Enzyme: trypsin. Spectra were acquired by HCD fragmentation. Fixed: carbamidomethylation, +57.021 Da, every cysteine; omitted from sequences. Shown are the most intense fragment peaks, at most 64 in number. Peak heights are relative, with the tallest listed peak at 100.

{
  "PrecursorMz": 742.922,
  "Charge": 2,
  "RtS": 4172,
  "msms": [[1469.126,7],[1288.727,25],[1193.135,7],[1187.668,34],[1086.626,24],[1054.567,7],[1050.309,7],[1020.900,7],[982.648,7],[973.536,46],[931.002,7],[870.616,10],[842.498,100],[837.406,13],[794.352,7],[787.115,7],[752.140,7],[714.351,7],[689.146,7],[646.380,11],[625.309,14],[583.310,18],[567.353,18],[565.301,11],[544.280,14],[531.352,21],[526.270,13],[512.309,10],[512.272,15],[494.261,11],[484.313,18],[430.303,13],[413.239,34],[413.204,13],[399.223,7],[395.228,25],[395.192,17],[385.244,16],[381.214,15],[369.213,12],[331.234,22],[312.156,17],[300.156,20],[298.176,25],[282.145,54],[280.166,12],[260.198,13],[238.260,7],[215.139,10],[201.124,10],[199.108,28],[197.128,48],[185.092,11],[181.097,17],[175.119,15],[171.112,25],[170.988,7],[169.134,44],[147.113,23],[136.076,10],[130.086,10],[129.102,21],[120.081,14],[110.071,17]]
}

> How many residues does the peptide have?
Number of residues: 14.

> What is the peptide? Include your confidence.
VPTTLMPVN(+0.98)TVALK 0.99

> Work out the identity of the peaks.
m/z 129.10: y1-18
m/z 130.09: y1-17
m/z 147.11: y1
m/z 169.13: a2
m/z 171.11: internal VA
m/z 181.10: internal PT-18
m/z 197.13: b2
m/z 199.11: internal PT
m/z 201.12: internal TV
m/z 215.14: internal TL
m/z 260.20: y2
m/z 280.17: b3-18
m/z 282.15: internal PTT-18
m/z 298.18: b3
m/z 300.16: internal PTT
m/z 312.16: internal PVN(+0.98)
m/z 331.23: y3
m/z 381.21: b4-18
m/z 385.24: internal TVAL
m/z 399.22: b4
m/z 413.20: internal PVN(+0.98)T
m/z 413.24: y8-17^2+
m/z 430.30: y4
m/z 484.31: a5
m/z 512.27: internal PVN(+0.98)TV
m/z 512.31: b5
m/z 531.35: y5
m/z 544.28: internal PTTLM
m/z 583.31: internal PVN(+0.98)TVA
m/z 646.38: y6
m/z 842.50: y8
m/z 973.54: y9
m/z 1086.63: y10
m/z 1187.67: y11
m/z 1288.73: y12

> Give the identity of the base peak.
The ion y8 accounts for m/z 842.498: the last 8 residues (PVNTVALK), charge 1+.

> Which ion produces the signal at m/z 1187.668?
m/z 1187.668 is assigned as y11, that is, the last 11 residues (TLMPVNTVALK), charge 1+.

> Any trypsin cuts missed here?
No, none.

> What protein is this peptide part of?
Mitochondrial antiviral-signaling protein (MAVS, Q7Z434), residues 298 to 311.